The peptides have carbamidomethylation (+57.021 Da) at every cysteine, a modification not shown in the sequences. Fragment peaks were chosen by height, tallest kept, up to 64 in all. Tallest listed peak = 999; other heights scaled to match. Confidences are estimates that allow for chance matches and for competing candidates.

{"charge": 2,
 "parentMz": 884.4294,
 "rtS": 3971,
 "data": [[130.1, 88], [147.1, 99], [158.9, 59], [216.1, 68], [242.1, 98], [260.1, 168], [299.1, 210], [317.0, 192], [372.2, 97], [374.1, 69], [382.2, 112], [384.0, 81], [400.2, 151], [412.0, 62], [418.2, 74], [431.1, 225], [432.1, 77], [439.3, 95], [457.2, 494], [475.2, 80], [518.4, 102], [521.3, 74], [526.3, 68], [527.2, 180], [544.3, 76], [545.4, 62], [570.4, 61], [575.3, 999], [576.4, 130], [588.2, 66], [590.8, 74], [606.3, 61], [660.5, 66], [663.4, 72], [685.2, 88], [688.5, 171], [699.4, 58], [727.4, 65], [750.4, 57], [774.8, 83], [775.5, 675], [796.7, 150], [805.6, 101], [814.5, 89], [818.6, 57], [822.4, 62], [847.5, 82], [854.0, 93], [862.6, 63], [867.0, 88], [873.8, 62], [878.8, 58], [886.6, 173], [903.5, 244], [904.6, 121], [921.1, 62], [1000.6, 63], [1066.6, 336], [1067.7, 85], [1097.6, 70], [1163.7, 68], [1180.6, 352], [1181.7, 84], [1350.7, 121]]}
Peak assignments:
ion	m/z
y1	147.1
y4	374.1
y6	518.4
y7	575.3
y8	688.5
y9	775.5
y10	903.5
y11	1066.6
y12	1180.6
y12(2+)	590.8
y14	1350.7
y17(2+)	805.6
b1	158.9
b2	260.1
b3	317.0
b4	418.2
b5	475.2
b6	588.2
y1-NH3	130.1
y10-NH3	886.6
y12-NH3	1163.7
b2-H2O	242.1
b3-H2O	299.1
b4-H2O	400.2
b5-H2O	457.2
b6-H2O	570.4
b7-NH3	685.2
b8-H2O	847.5
y7 13C	576.4
y10 13C	904.6
y11 13C	1067.7
y12 13C	1181.7
Putative IDs:
1. [+43.0058]-DTGTGLNYQSIGSGGGIK [80%]

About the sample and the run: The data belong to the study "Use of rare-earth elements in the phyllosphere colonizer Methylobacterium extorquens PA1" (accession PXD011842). The sample was taken from Methylorubrum extorquens PA1. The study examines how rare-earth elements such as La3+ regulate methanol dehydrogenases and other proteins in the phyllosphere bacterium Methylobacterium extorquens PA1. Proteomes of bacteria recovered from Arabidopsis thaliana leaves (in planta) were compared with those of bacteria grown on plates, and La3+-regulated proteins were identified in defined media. The sample: strain: PA1; material: bacterial cells; setting: in planta (Arabidopsis thaliana phyllosphere). Proteolytic enzyme: trypsin. The mass spectrometer used was Orbitrap Fusion, with HCD as the fragmentation method. Fragments were measured at unit resolution, so match them within 0.5 m/z.